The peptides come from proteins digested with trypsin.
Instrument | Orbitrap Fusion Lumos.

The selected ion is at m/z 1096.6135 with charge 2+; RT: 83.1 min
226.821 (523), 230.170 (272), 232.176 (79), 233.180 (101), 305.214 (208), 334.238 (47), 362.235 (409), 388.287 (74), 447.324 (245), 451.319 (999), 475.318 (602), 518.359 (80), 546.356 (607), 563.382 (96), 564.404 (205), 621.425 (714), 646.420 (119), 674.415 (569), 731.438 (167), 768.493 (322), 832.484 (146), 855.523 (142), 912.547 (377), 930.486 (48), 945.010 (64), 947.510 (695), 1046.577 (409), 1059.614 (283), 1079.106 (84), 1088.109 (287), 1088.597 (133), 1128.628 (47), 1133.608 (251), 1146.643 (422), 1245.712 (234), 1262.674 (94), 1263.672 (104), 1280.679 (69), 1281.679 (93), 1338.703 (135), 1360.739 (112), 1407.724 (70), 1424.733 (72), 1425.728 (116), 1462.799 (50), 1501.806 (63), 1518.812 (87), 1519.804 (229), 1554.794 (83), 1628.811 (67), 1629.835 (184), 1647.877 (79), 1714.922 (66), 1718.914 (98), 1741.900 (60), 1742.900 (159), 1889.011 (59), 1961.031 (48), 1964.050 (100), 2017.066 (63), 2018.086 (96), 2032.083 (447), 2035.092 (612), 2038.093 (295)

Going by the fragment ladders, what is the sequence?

For precursor m/z 1096.6135 and charge 2+: neutral mass 2191.212 Da.

The y-ion series, read from the C-terminus, with a start of 19.018 (water plus a proton):
y1 451.319: +432.301 = K(+304.21)
y2 564.404: +113.085 = L/I
y3 621.425: +57.021 = G
y4 768.493: +147.068 = F
y5 855.523: +87.030 = S
y6 912.547: +57.024 = G
y7 1059.614: +147.067 = F
y8 1146.643: +87.029 = S
y9 1245.712: +99.069 = V
y10 1360.739: +115.027 = D
y12 1518.812: +158.073 = a gap that fits A + S, or G + T (order open)
Last y -> MH+ (whole peptide): 673.41 = residues left unassigned

b ions in order from the N-terminus, measured from a proton (1.007):
b1 362.235: +361.228 = G with the terminal +304.21
b2 475.318: +113.083 = L/I
b3 546.356: +71.038 = A
b4 674.415: +128.059 = Q
b5 731.438: +57.023 = G
b6 832.484: +101.046 = T
b7 947.510: +115.026 = D
b8 1046.577: +99.067 = V
b9 1133.608: +87.031 = S
b10 1280.679: +147.071 = F
b12 1424.733: +144.054 = a gap that fits G + S (order open)
b14 1628.811: +204.078 = a gap that fits F + G (order open)
b15 1741.900: +113.089 = L/I
Remainder from the last b ion to MH+ minus water: 432.31 = K(+304.21)

Spectrum assigned to [TMTpro]-GLAQGTDVSFGSFGLK[TMTpro] (calc. 2191.213 Da). Telling L from I takes more than these masses.

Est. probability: 99%
Fragment ions: y_1 = 451.319 | y_3 = 621.425 | b_7 = 947.510 | b_3 = 546.356 | b_2 = 475.318 | b_4 = 674.415 | y_8 = 1146.643 | b_1 = 362.235 | b_8 = 1046.577 | y_6 = 912.547 | y_4 = 768.493 | parent-NH3^2 = 1088.109 | y_7 = 1059.614 | b_9 = 1133.608 | a_2 = 447.324 | y_9 = 1245.712 | cleaved tag = 305.214 | y_2 = 564.404 | y_13-NH3 = 1629.835 | b_5 = 731.438 | b_6 = 832.484 | y_5 = 855.523 | a_4 = 646.420 | b_12 isotope = 1425.728 | y_10 = 1360.739 | b_10-H2O isotope = 1263.672 | b_10-H2O = 1262.674 | b_10 isotope = 1281.679 | y_12 = 1518.812 | a_3 = 518.359 | b_12 = 1424.733 | b_10 = 1280.679 | b_14 = 1628.811 | b_15 = 1741.900 | b_7-NH3 = 930.486 | y_8-H2O = 1128.628 | a_1 = 334.238